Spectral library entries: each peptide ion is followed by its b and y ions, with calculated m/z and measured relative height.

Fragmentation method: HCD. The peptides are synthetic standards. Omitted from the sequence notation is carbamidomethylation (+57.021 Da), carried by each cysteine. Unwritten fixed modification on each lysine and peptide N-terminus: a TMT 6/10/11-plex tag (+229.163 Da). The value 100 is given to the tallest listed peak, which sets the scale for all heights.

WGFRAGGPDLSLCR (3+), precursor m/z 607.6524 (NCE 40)
175.119: 56 y1 | 335.150: 9 y2 | 388.724: 9 b4^2 | 416.250: 12 b1
430.718: 5 y7^2 | 448.234: 8 y3 | 452.753: 2 b6^2 | 473.271: 22 b2
481.264: 10 b7^2 | 535.266: 25 y4 | 587.304: 100 b9^2 | 620.339: 19 b3
643.846: 16 b10^2 | 648.350: 73 y5 | 687.362: 31 b11^2 | 763.377: 19 y6
823.919: 8 b13^2 | 847.478: 3 b5 | 860.429: 16 y7 | 917.451: 11 y8
974.472: 18 y9 | 1045.510: 23 y10 | 1173.600: 6 b9 | 1373.716: 3 b11

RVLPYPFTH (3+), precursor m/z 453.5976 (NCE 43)
156.077: 100 y1 | 193.639: 19 b1^2 | 243.174: 7 b2^2 | 257.124: 14 y2
299.716: 37 b3^2 | 348.242: 49 b4^2 | 386.271: 13 b1 | 404.193: 3 y3
429.774: 46 b5^2 | 478.300: 17 b6^2 | 485.340: 7 b2 | 501.246: 4 y4
551.834: 2 b7^2 | 598.424: 16 b3 | 695.477: 7 b4 | 858.540: 23 b5

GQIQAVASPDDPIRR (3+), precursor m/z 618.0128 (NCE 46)
166.114: 1 y2^2 | 175.119: 56 y1 | 222.656: 2 y3^2 | 271.182: 85 y4^2
287.192: 14 b1 | 328.696: 14 y5^2 | 331.220: 3 y2 | 415.250: 100 b2
434.735: 2 y7^2 | 444.304: 3 y3 | 528.334: 51 b3 | 541.357: 21 y4
656.384: 59 y5 | 727.430: 35 b5 | 826.498: 6 b6 | 897.536: 2 b7